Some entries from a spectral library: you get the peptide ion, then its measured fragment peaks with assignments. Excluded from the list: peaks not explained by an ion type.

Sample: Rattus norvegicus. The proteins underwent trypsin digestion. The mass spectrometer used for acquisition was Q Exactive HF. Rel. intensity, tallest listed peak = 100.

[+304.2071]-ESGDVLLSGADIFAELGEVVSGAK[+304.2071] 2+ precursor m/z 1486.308
305.2149	7	whole tag
406.2623	2	a1
434.2574	15	b1
451.3203	30	y1
521.2897	5	b2
522.3576	8	y2
578.3110	3	b3
579.3793	22	y3
666.4115	48	y4
693.3383	47	b4
764.4144	4	a5
765.4797	29	y5
792.4067	36	b5
864.5482	16	y6
877.4953	4	a6
905.4910	56	b6
990.5801	3	a7
993.5915	6	y7
1018.5754	47	b7
1050.6128	31	y8
1087.5977	6	b8-H2O
1105.6077	18	b8
1144.6173	4	b9-H2O
1162.6268	4	b9
1163.7021	18	y9
1205.6667	2	a10
1233.6678	13	b10
1274.7305	3	y10-H2O
1292.7404	13	y10
1330.6793	5	b11-H2O
1348.6938	35	b11
1363.7777	14	y11
1433.7836	3	a12
1461.7783	23	b12
1510.8455	15	y12
1580.8490	2	a13
1608.8466	15	b13
1623.9304	9	y13
1679.8840	9	b14
1738.9579	5	y14
1808.9272	8	b15
1867.0168	6	y16
1922.0129	5	b16
1954.0494	9	y17
2067.1348	4	y18
2108.0796	4	b18
2207.1414	2	b19
2306.2085	2	b20
2971.6040	100	precursor
P(correct): 99%

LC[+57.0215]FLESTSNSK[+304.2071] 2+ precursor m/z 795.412
120.0808	57	imm. F
233.1649	18	FL-CO internal
243.1341	8	LE internal
246.1271	21	a2
261.1598	17	FL internal
274.1222	100	b2
280.1115	15	C[+57.0215]F-CO internal
305.2146	19	whole tag
308.1064	22	C[+57.0215]F internal
390.2027	12	FLE internal
393.1965	4	a3
421.1906	72	b3
451.3201	53	y1
506.2802	6	a4
534.2747	6	b4
538.3523	49	y2
550.2333	11	C[+57.0215]FLE internal
635.3690	7	y3-NH3
652.3954	37	y3
663.3158	6	b5
722.4009	7	y4-NH3
739.4276	66	y4
822.4655	4	y5-H2O
823.4536	4	y5-NH3
840.4748	51	y5
909.4964	8	y6-H2O
910.4800	9	y6-NH3
927.5066	90	y6
1039.5254	9	y7-NH3
1056.5499	55	y7
1169.6342	24	y8
1316.7025	15	y9
P(correct): 99%

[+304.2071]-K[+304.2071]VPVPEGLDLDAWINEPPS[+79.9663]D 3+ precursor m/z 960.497
159.0916	25	imm. W
195.1127	5	PP internal
203.0661	13	y2-H3PO4
227.1024	5	PE internal
244.0927	5	NE internal
300.1188	22	y3-H3PO4
305.2141	7	whole tag
397.1712	62	y4-H3PO4
398.0956	18	y3
415.1815	8	EGLD internal
418.7961	8	b2 2+
477.1379	4	y4-H2O
495.1483	90	y4
512.2342	6	PEGLD internal
737.5163	21	b1
836.5836	31	b2
1004.7115	15	a4
1032.7050	82	b4
1258.7999	11	b6
1315.8232	13	b7
1428.9073	13	b8
1543.9318	47	b9
1657.0142	12	b10
1754.0323	5	b11-H2O
1772.0426	100	b11
1815.0862	5	a12
1843.0798	100	b12
2001.1647	15	a13
2029.1570	8	b13
P(correct): 99%

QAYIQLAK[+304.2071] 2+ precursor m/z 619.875
136.0757	69	imm. Y
172.1080	24	a2
182.0924	22	b2-H2O
183.0764	6	b2-NH3
200.1030	41	b2
207.1128	3	AY-CO internal
214.1550	4	IQ-CO internal
235.1078	4	AY internal
242.1500	17	IQ internal
249.1598	18	YI-CO internal
277.1548	6	YI internal
305.2145	11	whole tag
313.1873	4	QLA internal
335.1714	3	a3
345.1558	19	b3-H2O
346.1399	19	b3-NH3
348.1916	3	AYI internal
363.1664	73	b3
405.2132	9	YIQ internal
448.2556	4	a4
451.3200	64	y1
458.2398	6	b4-H2O
459.2236	6	b4-NH3
476.2503	7	b4
522.3571	100	y2
586.2986	9	b5-H2O
604.3098	2	b5
635.4413	70	y3
699.3826	3	b6-H2O
745.4893	18	y4-H2O
746.4734	34	y4-NH3
763.5001	47	y4
876.5842	22	y5
1039.6476	7	y6
P(correct): 99%

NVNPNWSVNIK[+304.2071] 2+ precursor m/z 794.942
159.0917	9	imm. W
184.1080	6	NP-CO internal
186.1237	36	a2
197.0921	5	b2-NH3
212.1030	52	NP internal
214.1187	41	b2
273.1350	5	NW-CO internal
301.1297	6	NW internal
305.2145	8	whole tag
311.1353	6	b3-NH3
326.1460	8	NPN internal
328.1619	14	b3
398.1825	20	PNW internal
451.3201	99	y1
485.2139	8	PNWS internal
512.2252	5	NPNW internal
522.2294	4	b5-NH3
564.4042	39	y2
661.4199	7	y3-NH3
678.4473	100	y3
698.3255	6	PNWSVN internal
708.3107	4	b6-NH3
725.3369	3	b6
760.4885	3	y4-NH3
777.5154	48	y4
847.5234	6	y5-NH3
864.5472	86	y5
1050.6270	33	y6
1147.6461	5	y7-NH3
1164.6713	8	y7
1244.7000	11	y8-NH3
1261.7231	31	y8
P(correct): 99%